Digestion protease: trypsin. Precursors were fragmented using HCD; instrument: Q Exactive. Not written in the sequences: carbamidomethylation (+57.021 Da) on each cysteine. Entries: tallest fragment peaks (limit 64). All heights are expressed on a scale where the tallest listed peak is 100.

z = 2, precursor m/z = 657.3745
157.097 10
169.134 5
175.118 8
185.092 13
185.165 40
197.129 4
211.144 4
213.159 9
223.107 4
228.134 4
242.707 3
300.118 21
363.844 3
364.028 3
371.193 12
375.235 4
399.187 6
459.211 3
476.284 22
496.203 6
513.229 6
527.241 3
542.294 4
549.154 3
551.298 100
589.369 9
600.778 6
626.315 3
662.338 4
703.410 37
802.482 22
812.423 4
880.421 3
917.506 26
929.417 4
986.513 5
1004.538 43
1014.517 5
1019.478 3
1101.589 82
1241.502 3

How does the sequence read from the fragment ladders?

Precursor record: m/z 657.3745 | charge 2+ | neutral mass 1312.734 Da.

Reading from the C-terminal end, the y series starts at water plus a proton (19.018):
y1 175.118: +156.100 = R
y3 375.235: +200.117 = perhaps L/I + S, or T + V (order unknown)
y4 476.284: +101.049 = T
y5 589.369: +113.085 = L/I
y6 703.410: +114.041 = N
y7 802.482: +99.072 = V
y8 917.506: +115.024 = D
y9 1004.538: +87.032 = S
y10 1101.589: +97.051 = P
Subtract the last y ion from the whole peptide (MH+): 212.15 = perhaps L/I + V (order unknown)

That gives <212.15>PSDVNLT<200.117>R; these steps do not settle the rest. L stands for leucine or isoleucine, which have the same mass.

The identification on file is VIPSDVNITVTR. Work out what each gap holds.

VI accounts for the 212.15 gap (calc. 212.152).
VT accounts for the 200.117 gap (calc. 200.116).
The whole peptide comes to 1312.735 Da, against 1312.734 measured.

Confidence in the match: 99%
Ions assigned: 157.097 is int(PS-CO), 175.118 is y1, 185.092 is int(PS), 185.165 is a2, 211.144 is int(IP), 213.159 is b2, 228.134 is int(NI), 300.118 is int(PSD), 375.235 is y3, 399.187 is int(PSDV), 476.284 is y4, 513.229 is int(PSDVN), 542.294 is y10-H2O^2, 551.298 is y10^2, 589.369 is y5, 626.315 is int(PSDVNI), 703.410 is y6, 802.482 is y7, 917.506 is y8, 1004.538 is y9, 1101.589 is y10